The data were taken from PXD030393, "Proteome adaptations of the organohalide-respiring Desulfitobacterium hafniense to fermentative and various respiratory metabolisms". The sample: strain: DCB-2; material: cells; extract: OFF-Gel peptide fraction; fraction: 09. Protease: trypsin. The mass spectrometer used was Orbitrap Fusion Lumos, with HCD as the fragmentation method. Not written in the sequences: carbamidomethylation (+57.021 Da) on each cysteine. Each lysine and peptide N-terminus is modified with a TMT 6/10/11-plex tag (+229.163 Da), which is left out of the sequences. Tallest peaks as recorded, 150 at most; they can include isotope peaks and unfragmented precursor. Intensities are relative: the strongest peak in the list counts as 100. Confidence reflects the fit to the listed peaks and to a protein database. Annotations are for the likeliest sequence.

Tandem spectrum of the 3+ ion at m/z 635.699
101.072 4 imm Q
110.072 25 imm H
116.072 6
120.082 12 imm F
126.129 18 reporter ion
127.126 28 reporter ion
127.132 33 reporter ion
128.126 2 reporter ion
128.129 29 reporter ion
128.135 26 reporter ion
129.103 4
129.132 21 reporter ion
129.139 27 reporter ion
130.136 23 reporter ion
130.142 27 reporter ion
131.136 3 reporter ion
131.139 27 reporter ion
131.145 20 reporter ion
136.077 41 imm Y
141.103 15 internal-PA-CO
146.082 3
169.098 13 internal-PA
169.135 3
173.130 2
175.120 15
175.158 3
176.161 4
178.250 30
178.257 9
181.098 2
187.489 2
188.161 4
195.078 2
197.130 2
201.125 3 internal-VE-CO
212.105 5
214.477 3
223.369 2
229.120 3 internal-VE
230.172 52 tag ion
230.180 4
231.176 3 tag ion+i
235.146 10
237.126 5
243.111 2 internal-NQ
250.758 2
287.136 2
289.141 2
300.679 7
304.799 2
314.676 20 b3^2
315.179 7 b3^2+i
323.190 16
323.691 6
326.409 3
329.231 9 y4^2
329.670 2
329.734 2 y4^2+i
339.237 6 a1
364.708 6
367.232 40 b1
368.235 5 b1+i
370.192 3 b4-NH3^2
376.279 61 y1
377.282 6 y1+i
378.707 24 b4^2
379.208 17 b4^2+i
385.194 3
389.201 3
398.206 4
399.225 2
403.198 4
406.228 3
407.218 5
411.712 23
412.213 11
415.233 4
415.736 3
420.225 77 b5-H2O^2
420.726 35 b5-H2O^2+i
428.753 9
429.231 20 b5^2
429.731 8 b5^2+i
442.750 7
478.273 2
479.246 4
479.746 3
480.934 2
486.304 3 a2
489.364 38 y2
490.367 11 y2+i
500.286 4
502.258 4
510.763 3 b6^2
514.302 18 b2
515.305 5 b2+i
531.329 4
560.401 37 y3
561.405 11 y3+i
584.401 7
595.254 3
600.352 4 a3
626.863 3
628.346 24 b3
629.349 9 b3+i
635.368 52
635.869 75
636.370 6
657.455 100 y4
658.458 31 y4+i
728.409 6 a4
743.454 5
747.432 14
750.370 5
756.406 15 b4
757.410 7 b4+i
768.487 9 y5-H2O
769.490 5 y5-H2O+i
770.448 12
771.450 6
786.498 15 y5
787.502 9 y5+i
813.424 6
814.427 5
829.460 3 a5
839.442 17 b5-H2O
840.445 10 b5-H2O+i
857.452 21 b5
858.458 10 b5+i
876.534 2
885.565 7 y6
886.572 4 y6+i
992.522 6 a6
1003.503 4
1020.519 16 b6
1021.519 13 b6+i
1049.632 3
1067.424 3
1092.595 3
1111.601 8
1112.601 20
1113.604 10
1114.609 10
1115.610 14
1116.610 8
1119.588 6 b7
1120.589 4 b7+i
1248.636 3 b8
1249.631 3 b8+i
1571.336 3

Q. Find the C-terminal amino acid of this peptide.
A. Lysine [K].

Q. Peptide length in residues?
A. Length: 12 residues.

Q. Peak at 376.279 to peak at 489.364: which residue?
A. Observed 113.085, residue mass 113.084, matched to leucine or isoleucine (L/I).

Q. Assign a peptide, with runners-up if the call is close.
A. HFNQTYVEPALK [0.99]

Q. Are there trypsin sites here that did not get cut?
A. Count: 0.

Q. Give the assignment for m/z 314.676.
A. The signal at m/z 314.676 is annotated b3^2: the first 3 residues (HFN), charge 2+.

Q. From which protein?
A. AAA ATPase (Dhaf_2031, B8FRF3), residues 998 to 1009.